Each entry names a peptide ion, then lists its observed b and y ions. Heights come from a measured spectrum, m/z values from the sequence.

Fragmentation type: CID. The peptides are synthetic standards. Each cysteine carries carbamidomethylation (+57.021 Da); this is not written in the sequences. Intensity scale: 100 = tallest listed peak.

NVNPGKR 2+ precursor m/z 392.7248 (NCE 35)
1) 175.119;6.8 [y1]
2) 214.119;37.9 [b2]
3) 229.148;2.1 [y4^2]
4) 286.169;20.9 [y5^2]
5) 303.214;0.8 [y2]
6) 305.669;0.1 [b6^2]
7) 328.162;10.4 [b3]
8) 335.703;15.1 [y6^2]
9) 360.235;1.7 [y3]
10) 425.214;0.1 [b4]
11) 457.288;56.7 [y4]
12) 482.236;0.4 [b5]
13) 571.331;100.0 [y5]
14) 610.331;2.3 [b6]
15) 670.399;0.8 [y6]

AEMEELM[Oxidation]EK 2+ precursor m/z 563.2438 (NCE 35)
1) 201.087;25.3 [b2]
2) 276.155;5.3 [y2]
3) 332.127;7.6 [b3]
4) 333.162;1.0 [y5^2]
5) 397.684;0.5 [y6^2]
6) 423.191;26.6 [y3]
7) 461.170;13.0 [b4]
8) 463.204;100.0 [y7^2]
9) 527.725;6.6 [y8^2]
10) 536.275;25.0 [y4]
11) 590.213;8.5 [b5]
12) 665.317;38.2 [y5]
13) 703.297;14.3 [b6]
14) 794.360;48.8 [y6]
15) 850.332;8.7 [b7]
16) 925.401;99.0 [y7]
17) 979.375;6.3 [b8]
18) 1054.443;0.5 [y8]

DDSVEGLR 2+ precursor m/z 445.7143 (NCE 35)
1) 175.119;7.9 [y1]
2) 231.061;25.6 [b2]
3) 237.637;0.1 [y4^2]
4) 287.171;0.4 [y5^2]
5) 288.203;3.4 [y2]
6) 318.093;13.5 [b3]
7) 330.687;4.1 [y6^2]
8) 345.224;41.7 [y3]
9) 388.201;1.4 [y7^2]
10) 417.162;20.6 [b4]
11) 474.267;100.0 [y4]
12) 546.204;15.8 [b5]
13) 573.336;23.6 [y5]
14) 603.226;1.4 [b6]
15) 660.367;53.3 [y6]
16) 716.310;6.8 [b7]
17) 775.394;0.2 [y7]

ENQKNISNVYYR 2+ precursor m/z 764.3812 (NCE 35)
1) 244.093;1.1 [b2]
2) 338.182;10.0 [y2]
3) 364.190;0.2 [b6^2]
4) 372.151;3.4 [b3]
5) 401.198;0.2 [y6^2]
6) 457.740;0.1 [y7^2]
7) 500.246;2.1 [b4]
8) 501.246;29.8 [y3]
9) 514.262;0.4 [b9^2]
10) 578.809;10.8 [y9^2]
11) 595.794;0.7 [b10^2]
12) 600.314;11.1 [y4]
13) 614.289;3.1 [b5]
14) 642.838;9.5 [y10^2]
15) 677.325;0.3 [b11^2]
16) 699.860;28.5 [y11^2]
17) 714.357;15.1 [y5]
18) 727.373;9.7 [b6]
19) 801.389;80.5 [y6]
20) 814.405;1.4 [b7]
21) 914.473;46.3 [y7]
22) 928.448;1.6 [b8]
23) 1027.517;4.1 [b9]
24) 1028.516;100.0 [y8]
25) 1156.611;21.0 [y9]
26) 1190.580;1.8 [b10]
27) 1284.670;1.9 [y10]
28) 1353.643;2.7 [b11]

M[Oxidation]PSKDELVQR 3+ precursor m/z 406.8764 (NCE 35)
1) 152.092;1.6 [y2^2]
2) 175.119;12.0 [y1]
3) 201.627;13.1 [y3^2]
4) 245.095;7.6 [b2]
5) 258.169;6.5 [y4^2]
6) 288.128;4.6 [b5^2]
7) 303.178;70.8 [y2]
8) 322.690;1.9 [y5^2]
9) 332.127;7.9 [b3]
10) 352.650;7.5 [b6^2]
11) 380.203;40.7 [y6^2]
12) 402.246;48.4 [y3]
13) 444.251;14.8 [y7^2]
14) 458.726;11.8 [b8^2]
15) 460.222;1.8 [b4]
16) 487.767;24.7 [y8^2]
17) 515.330;14.2 [y4]
18) 536.293;100.0 [y9^2]
19) 575.249;2.7 [b5]
20) 644.373;2.8 [y5]
21) 704.292;4.4 [b6]
22) 759.400;1.9 [y6]
23) 817.376;5.5 [b7]
24) 887.495;0.1 [y7]
25) 916.444;0.5 [b8]
26) 974.527;0.1 [y8]

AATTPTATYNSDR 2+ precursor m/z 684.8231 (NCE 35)
1) 244.129;1.2 [b3]
2) 290.146;0.6 [y2]
3) 345.177;5.6 [b4]
4) 377.178;1.5 [y3]
5) 378.170;0.3 [y6^2]
6) 413.688;0.1 [y7^2]
7) 442.230;0.5 [b5]
8) 464.212;0.4 [y8^2]
9) 491.221;4.6 [y4]
10) 512.738;33.9 [y9^2]
11) 543.277;1.2 [b6]
12) 563.262;16.4 [y10^2]
13) 613.786;14.2 [y11^2]
14) 614.314;14.2 [b7]
15) 649.305;1.8 [y12^2]
16) 654.284;19.1 [y5]
17) 715.362;1.5 [b8]
18) 755.332;15.4 [y6]
19) 826.369;6.5 [y7]
20) 878.425;1.0 [b9]
21) 927.417;4.0 [y8]
22) 992.468;0.8 [b10]
23) 1024.469;100.0 [y9]
24) 1079.500;0.6 [b11]
25) 1125.517;6.3 [y10]
26) 1194.527;1.3 [b12]
27) 1226.565;1.6 [y11]

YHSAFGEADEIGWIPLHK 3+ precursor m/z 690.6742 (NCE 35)
1) 230.103;0.7 [b4^2]
2) 284.172;6.4 [y2]
3) 301.130;23.3 [b2]
4) 303.637;0.4 [b5^2]
5) 304.200;0.4 [y5^2]
6) 332.148;0.6 [b6^2]
7) 388.162;2.9 [b3]
8) 397.240;7.0 [y6^2]
9) 397.256;7.0 [y3]
10) 425.750;16.9 [y7^2]
11) 432.188;1.3 [b8^2]
12) 459.199;3.9 [b4]
13) 482.292;15.2 [y8^2]
14) 489.701;3.4 [b9^2]
15) 494.309;63.0 [y4]
16) 546.814;6.0 [y9^2]
17) 554.223;20.0 [b10^2]
18) 604.327;4.0 [y10^2]
19) 606.267;10.1 [b5]
20) 607.393;23.0 [y5]
21) 610.765;4.7 [b11^2]
22) 639.275;9.7 [b12^2]
23) 639.846;9.7 [y11^2]
24) 663.289;10.9 [b6]
25) 704.367;2.3 [y12^2]
26) 732.315;19.4 [b13^2]
27) 732.878;19.4 [y13^2]
28) 788.857;13.6 [b14^2]
29) 792.331;7.4 [b7]
30) 793.472;22.9 [y6]
31) 806.412;5.5 [y14^2]
32) 837.383;3.7 [b15^2]
33) 841.930;21.0 [y15^2]
34) 850.493;72.9 [y7]
35) 863.368;4.1 [b8]
36) 885.446;100.0 [y16^2]
37) 893.925;1.0 [b16^2]
38) 962.455;24.3 [b17^2]
39) 963.577;11.6 [y8]
40) 978.395;5.8 [b9]
41) 1092.620;2.3 [y9]
42) 1107.438;21.7 [b10]
43) 1207.647;2.2 [y10]
44) 1220.522;5.3 [b11]
45) 1277.543;5.1 [b12]
46) 1278.684;4.8 [y11]
47) 1463.623;2.3 [b13]
48) 1464.748;1.1 [y13]
49) 1576.707;0.7 [b14]
50) 1769.886;0.2 [y16]